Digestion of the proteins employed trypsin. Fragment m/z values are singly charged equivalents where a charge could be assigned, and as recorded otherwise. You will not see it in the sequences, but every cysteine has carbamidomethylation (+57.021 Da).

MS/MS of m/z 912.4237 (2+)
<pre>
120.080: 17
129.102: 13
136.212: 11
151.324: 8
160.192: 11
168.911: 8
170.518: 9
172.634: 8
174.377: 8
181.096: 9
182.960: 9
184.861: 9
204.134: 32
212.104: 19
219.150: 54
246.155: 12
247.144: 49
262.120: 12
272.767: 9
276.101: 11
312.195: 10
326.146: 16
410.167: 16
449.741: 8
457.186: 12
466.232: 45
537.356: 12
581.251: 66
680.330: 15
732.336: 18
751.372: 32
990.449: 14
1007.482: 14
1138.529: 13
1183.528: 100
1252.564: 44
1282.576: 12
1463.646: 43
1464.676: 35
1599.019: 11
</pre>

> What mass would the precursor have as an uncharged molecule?
In daltons, 1822.833, from (m/z − 1.00728) × 2.

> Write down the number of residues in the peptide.
Residues: 16.

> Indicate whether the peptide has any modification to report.
Yes, it bears deamidation on N14.

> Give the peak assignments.
204.134 [y2], 466.232 [y4], 581.251 [y5], 680.330 [y6], 751.372 [y7], 1007.482 [y9], 1138.529 [y10], 1252.564 [y11], 1463.646 [y13], 732.336 [y13^2], 247.144 [b2], 129.102 [y1-H2O], 990.449 [y9-NH3], 219.150 [a2], 212.104 [internal-NP], 262.120 [internal-FN], 326.146 [internal-NPN], 457.186 [internal-PNNM], 120.080 [imm(F)]

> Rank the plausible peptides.
VFNPNNMQQAVDFN(deam)GK 95%

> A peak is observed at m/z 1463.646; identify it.
The peak at m/z 1463.646 is the ion y13, which here means the last 13 residues (PNNMQQAVDFNGK), charge 1+.